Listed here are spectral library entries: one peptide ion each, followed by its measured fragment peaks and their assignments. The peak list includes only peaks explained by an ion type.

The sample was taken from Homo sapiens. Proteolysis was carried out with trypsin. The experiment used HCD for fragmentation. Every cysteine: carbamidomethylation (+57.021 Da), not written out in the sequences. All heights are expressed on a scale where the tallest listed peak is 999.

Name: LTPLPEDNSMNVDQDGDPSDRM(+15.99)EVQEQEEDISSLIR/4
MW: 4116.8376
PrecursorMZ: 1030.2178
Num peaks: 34
288.20 109 y2
294.18 122 b3-H2O
312.19 100 b3
342.13 84 internal PED
397.28 231 a4
401.28 77 y3
425.28 350 b4
456.17 73 internal PEDN
488.32 315 y4
575.35 999 y5
666.31 58 internal PLPEDN
688.43 571 y6
714.85 85 y12-H2O^2
759.69 70 y19^3
803.47 538 y7
932.51 745 y8
1061.55 814 y9
1098.52 241 b10
1107.04 414 y19-CH4SO^2
1107.54 677 y19-CH4SO^2+i
1130.53 235 y19-NH3^2
1139.04 958 y19^2
1187.55 81 y20-H2O^2
1189.60 255 y10
1212.55 310 b11
1216.04 94 y21-H2O^2
1225.07 229 y21^2
1282.58 411 y22^2
1318.65 114 y11
1337.58 88 y23-H2O^2
1338.09 244 y23-NH3^2
1346.61 110 y23^2
1347.11 218 y23^2+i
1446.71 98 y12
Reliability: 99%

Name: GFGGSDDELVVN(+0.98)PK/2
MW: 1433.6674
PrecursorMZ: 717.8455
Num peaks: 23
120.08 505 imm(F)
129.10 166 y1-H2O
130.09 60 y1-NH3
147.11 94 y1
177.10 457 a2
184.07 13 internal GGS-H2O
202.08 17 internal GGS
205.10 129 b2
226.16 230 y2-H2O
244.17 999 y2
262.12 31 b3
341.19 26 y3-H2O
358.16 27 internal DEL
359.20 79 y3
458.26 83 y4
557.33 85 y5
670.42 75 y6
747.27 18 b8-H2O
799.47 55 y7
914.49 28 y8
959.41 21 b10-H2O
1029.52 24 y9
1230.60 23 y12
Reliability: 99%